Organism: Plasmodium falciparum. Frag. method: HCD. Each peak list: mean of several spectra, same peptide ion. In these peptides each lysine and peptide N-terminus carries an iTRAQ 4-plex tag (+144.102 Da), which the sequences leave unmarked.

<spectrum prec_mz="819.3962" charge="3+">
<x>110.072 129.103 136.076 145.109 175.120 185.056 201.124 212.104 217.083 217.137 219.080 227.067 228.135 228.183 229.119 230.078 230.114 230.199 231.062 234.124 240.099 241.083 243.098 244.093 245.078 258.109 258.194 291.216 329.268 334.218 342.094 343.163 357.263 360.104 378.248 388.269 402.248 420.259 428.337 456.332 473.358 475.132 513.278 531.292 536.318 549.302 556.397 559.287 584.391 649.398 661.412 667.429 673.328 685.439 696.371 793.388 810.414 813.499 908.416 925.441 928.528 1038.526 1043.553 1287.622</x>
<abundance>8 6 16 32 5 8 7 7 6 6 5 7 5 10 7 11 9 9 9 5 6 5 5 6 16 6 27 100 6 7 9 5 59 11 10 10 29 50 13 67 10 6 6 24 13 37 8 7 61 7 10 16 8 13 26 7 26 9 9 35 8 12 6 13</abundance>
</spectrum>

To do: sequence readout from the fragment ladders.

The precursor appears at m/z 819.3962 with charge 3+; its neutral mass is 2455.167 Da.

y ladder as read from the C-terminus, with water plus a proton (19.018) as the base:
y1 291.216: +272.198 = K(+144.10)
y2 420.259: +129.043 = E
y3 549.302: +129.043 = E
y4 696.371: +147.069 = F
y5 810.414: +114.043 = N
y6 925.441: +115.027 = D
y7 1038.526: +113.085 = L/I
MH+ minus the last y ion: 1417.65 = a gap, left open

From a start of one proton (1.007), the b ions read from the N-terminal end:
b1 258.194: +257.187 = L/I with the terminal +144.10
b2 357.263: +99.069 = V
b3 456.332: +99.069 = V
b4 584.391: +128.059 = Q
b5 685.439: +101.048 = T
b6 813.499: +128.060 = Q
b7 928.528: +115.029 = D
b8 1043.553: +115.025 = D
b10 1287.622: +244.069 = possibly D + E, or M(+15.99) + P (order not shown)

Joining the ladders at b 1287.622 and y 1038.526: 131.03 = M

These steps get as far as LVVQTQDD[244.069 Da]MLDNFEEK, leaving the gaps open. Leu and Ile weigh the same, so both are written L.

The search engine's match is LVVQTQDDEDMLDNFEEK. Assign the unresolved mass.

- ED: calculated 244.070, observed 244.069
The whole peptide comes to 2455.167 Da, against 2455.167 measured.

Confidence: confident
Peak identities: 145.109 intact tag | 201.124 int(LD-CO) | 212.104 int(QT-H2O) | 217.083 int(DE-CO) | 227.067 int(DE-H2O) | 228.135 int(VQ) | 229.119 int(LD) | 230.078 int(DN) | 230.114 int(QT) | 230.199 a1 | 231.062 int(DD) | 244.093 int(QD) | 245.078 int(DE) | 258.194 b1 | 291.216 y1 | 329.268 a2 | 342.094 int(DDE-H2O) | 343.163 int(LDN) | 357.263 b2 | 360.104 int(DDE) | 402.248 y2-H2O | 420.259 y2 | 428.337 a3 | 456.332 b3 | 475.132 int(DDED) | 531.292 y3-H2O | 549.302 y3 | 556.397 a4 | 584.391 b4 | 667.429 b5-H2O | 685.439 b5 | 696.371 y4 | 793.388 y5-NH3 | 810.414 y5 | 813.499 b6 | 908.416 y6-NH3 | 925.441 y6 | 928.528 b7 | 1038.526 y7 | 1043.553 b8 | 1287.622 b10